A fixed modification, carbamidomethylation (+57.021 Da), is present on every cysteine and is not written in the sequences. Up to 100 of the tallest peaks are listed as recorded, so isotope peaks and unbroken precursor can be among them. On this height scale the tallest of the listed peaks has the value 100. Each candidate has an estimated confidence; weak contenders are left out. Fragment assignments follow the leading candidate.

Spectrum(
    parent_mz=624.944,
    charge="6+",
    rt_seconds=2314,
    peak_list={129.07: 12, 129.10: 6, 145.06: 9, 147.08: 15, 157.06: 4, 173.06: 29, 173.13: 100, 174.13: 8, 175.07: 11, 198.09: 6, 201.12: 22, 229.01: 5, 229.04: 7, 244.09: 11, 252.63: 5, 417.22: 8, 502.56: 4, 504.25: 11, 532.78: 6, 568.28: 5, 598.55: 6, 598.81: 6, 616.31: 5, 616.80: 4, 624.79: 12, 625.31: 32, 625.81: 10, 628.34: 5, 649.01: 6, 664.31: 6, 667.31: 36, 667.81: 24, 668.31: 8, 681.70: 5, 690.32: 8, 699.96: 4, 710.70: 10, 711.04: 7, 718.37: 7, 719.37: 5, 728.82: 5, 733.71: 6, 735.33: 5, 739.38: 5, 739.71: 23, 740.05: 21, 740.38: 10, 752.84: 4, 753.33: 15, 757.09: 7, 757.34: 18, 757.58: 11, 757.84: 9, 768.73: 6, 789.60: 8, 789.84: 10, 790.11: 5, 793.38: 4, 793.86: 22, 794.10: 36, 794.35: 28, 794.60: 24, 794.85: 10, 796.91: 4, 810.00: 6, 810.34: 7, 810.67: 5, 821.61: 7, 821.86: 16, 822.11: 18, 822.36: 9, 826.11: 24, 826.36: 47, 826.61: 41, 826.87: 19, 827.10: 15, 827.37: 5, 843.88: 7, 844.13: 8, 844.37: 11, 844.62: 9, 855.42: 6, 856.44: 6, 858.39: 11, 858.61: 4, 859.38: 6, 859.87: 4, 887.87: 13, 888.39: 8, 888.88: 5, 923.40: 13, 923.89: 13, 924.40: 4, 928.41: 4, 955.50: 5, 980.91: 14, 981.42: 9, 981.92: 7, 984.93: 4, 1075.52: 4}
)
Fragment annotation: 417.22 = y(4) | 504.25 = y(5) | 252.63 = y(5)++ | 690.32 = y(7) | 667.31 = y(12)++ | 753.33 = y(14)++ | 502.56 = y(14)+++ | 859.38 = y(16)++ | 887.87 = y(17)++ | 923.40 = y(18)++ | 980.91 = y(19)++ | 699.96 = y(20)+++ | 810.00 = y(23)+++ | 201.12 = b(2) | 173.13 = a(2) | 244.09 = int(DGA) | 174.13 = a(2) M+1 | 667.81 = y(12)++ M+1 | 668.31 = y(12)++ M+2 | 810.34 = y(23)+++ M+1 | 923.89 = y(18)++ M+1 | 924.40 = y(18)++ M+2 | 981.42 = y(19)++ M+1 | 981.92 = y(19)++ M+2
Candidates:
* SLDGAEFSRPASVSENHDAGPDGDKRDEDGESGGQR: fairly high
Molecular formula: C149H230N50O64 | Intensity explained: 30% | Bonds covered: 12 of 35 | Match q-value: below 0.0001 | From protein: Band 4.1-like protein 1 (EPB41L1, Q9H4G0) | Measured neutral mass: 3743.620 Da

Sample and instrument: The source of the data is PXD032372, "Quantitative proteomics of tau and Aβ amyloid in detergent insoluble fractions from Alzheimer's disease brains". The sample was prepared from Homo sapiens. Sample details: material: frontal cortex; clinical group: Alzheimer's disease. The protease used was trypsin. Which instrument and fragmentation? Orbitrap Eclipse and HCD.